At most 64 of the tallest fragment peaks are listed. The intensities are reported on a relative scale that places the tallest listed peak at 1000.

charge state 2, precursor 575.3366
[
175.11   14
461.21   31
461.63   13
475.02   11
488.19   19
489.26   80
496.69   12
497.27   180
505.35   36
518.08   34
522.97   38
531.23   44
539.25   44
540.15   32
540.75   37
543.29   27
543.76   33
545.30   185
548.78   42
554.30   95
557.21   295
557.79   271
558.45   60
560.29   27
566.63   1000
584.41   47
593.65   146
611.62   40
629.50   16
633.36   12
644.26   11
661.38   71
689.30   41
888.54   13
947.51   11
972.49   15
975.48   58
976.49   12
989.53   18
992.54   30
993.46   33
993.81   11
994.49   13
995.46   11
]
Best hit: [TMTpro]-RAELNSR, probability 0.85
Mods: a TMTpro tag on the N-terminus; Elemental formula: C41[13C]7H85N15[15N]2O15; Bonds covered: 3 of 6; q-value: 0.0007; Species: Streptomyces formicae; Observed mass: 1148.659 Da
Ions assigned:
[
175.11   14 [y(1)+]
461.21   31 [b(1)+]
461.63   13 [?]
475.02   11 [?]
488.19   19 [?]
489.26   80 [y(4)+]
496.69   12 [?]
497.27   180 [?]
505.35   36 [?]
518.08   34 [?]
522.97   38 [?]
531.23   44 [?]
539.25   44 [?]
540.15   32 [?]
540.75   37 [?]
543.29   27 [?]
543.76   33 [?]
545.30   185 [?]
548.78   42 [?]
554.30   95 [?]
557.21   295 [?]
557.79   271 [?]
558.45   60 [?]
560.29   27 [?]
566.63   1000 [precursor-H2O++]
584.41   47 [?]
593.65   146 [?]
611.62   40 [?]
629.50   16 [?]
633.36   12 [a(3)+]
644.26   11 [?]
661.38   71 [b(3)+]
689.30   41 [y(6)+]
888.54   13 [?]
947.51   11 [?]
972.49   15 [?]
975.48   58 [b(6)+]
976.49   12 [b(6)+ isotope]
989.53   18 [?]
992.54   30 [?]
993.46   33 [?]
993.81   11 [?]
994.49   13 [?]
995.46   11 [?]
]

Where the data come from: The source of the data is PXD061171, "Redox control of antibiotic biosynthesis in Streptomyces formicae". Taxonomy: Streptomyces formicae. Experimental condition: material: whole-cell biomass; medium: SFM agar; time: 5 days growth. Proteins were digested with trypsin. Note that the data were acquired on Orbitrap Eclipse with CID fragmentation. Expect fragment mass errors of up to 0.5 m/z.